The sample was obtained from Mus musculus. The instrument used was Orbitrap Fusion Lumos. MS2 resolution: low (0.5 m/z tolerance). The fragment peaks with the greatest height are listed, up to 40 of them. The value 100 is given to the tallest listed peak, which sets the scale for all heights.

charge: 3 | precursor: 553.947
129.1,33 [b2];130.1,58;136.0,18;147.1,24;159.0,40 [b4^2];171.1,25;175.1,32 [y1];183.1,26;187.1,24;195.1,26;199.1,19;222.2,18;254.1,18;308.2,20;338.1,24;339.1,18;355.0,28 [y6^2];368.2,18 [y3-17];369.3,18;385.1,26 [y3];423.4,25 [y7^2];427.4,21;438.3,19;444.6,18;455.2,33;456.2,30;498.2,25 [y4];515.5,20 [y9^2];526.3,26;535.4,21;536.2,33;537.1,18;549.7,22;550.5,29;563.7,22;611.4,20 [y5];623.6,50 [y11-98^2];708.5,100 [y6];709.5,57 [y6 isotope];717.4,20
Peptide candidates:
1. GASTFS(ph)PSHPLLPLR: 0.90
Calculated mass: 1658.8182 Da; Observed mass: 1658.819 Da; Order not shown by the fragments: G1-A2, S3-T4, F5-S6, P7-S8, P13-L14